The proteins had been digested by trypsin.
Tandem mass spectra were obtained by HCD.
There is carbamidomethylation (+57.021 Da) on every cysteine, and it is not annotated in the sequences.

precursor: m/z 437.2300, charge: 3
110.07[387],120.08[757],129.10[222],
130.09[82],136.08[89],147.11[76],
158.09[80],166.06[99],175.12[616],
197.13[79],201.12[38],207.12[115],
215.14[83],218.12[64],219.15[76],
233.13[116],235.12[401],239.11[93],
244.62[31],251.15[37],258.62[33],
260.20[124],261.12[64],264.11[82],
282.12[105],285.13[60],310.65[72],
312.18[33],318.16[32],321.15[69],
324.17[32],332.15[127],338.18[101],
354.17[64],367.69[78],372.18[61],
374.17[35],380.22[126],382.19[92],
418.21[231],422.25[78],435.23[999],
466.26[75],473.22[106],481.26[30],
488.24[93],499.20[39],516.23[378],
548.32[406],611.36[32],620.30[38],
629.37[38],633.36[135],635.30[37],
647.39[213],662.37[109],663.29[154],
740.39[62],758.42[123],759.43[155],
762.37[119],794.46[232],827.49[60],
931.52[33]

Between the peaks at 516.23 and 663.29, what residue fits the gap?
The spacing comes out at 147.06. That corresponds to phenylalanine (F), residue mass 147.07.

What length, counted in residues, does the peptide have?
Residue count: 10.

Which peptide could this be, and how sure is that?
{"(carb)-THPHFVIPYR": "99%"}

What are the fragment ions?
y3 435.23, immonium F 120.08, y1 175.12, y4 548.32, int(HP) 235.12, immonium H 110.07, b4 516.23, y6 794.46, y3-NH3 418.21, y5 647.39, b5 663.29, b5^2+ 332.15, b6 762.37, int(PY-CO) 233.13, int(HP-CO) 207.12, b2 282.12, y2 338.18, a4 488.24, int(PHF) 382.19, immonium Y 136.08, b2-H2O 264.11, y1-NH3 158.09, y7^2+ 466.26, y2-NH3 321.15, y3^2+ 218.12, int(PY) 261.12, int(HPH) 372.18, int(HF) 285.13, a5 635.30, y7 931.52, b4^2+ 258.62, int(PHFV) 481.26

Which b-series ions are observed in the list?
b2, b4, b5 and b6.

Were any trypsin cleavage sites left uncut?
No missed cleavages.

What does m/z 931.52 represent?
Ion y7 is the peak at m/z 931.52: the last 7 residues (HFVIPYR), charge 1+.

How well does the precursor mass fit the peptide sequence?
A theoretical m/z of 437.2315 puts the error at -3.5 ppm.